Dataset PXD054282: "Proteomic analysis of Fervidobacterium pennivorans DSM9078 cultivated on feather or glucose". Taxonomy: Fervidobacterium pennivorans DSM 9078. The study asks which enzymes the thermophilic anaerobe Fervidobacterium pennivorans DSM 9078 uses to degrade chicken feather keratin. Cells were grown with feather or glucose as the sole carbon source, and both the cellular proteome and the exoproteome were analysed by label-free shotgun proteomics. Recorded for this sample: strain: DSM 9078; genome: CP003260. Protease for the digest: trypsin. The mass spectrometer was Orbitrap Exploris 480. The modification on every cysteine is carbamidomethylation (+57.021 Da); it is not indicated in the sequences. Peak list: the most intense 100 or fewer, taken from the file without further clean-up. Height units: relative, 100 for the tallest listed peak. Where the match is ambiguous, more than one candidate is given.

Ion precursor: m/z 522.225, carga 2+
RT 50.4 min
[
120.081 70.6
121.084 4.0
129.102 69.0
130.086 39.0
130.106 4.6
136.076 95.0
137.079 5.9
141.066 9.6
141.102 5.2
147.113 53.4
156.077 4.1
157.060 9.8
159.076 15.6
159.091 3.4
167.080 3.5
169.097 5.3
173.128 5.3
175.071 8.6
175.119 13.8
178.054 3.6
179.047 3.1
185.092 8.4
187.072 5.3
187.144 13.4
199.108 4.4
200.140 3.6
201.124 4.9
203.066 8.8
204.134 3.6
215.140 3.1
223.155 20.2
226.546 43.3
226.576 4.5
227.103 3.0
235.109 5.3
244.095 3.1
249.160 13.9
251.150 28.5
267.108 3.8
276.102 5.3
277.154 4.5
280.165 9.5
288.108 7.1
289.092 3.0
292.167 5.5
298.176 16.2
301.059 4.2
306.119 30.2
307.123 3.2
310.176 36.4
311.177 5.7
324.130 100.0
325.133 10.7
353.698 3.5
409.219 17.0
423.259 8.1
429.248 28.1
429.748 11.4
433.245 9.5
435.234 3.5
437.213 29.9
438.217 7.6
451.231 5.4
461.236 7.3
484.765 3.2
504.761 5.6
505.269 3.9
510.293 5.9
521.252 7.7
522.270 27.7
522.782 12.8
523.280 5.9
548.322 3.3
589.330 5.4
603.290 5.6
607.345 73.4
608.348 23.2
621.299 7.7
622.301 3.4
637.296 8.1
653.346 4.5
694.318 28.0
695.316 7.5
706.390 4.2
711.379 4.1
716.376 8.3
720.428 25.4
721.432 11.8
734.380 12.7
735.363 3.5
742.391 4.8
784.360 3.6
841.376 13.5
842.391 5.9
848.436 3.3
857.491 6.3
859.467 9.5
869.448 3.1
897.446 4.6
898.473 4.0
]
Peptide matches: {"SDFGDAFER": "low, 60%", "anything else": "low, 40%"}
Peak assignments:
175.119: y1 +R
451.231: y3 +FE
637.296: y5 +DA
694.318: y6 +G
841.376: y7 +F
203.066: b2 +SD
175.071: a2
120.081: imm F
121.084: imm F isotope
695.316: y6 isotope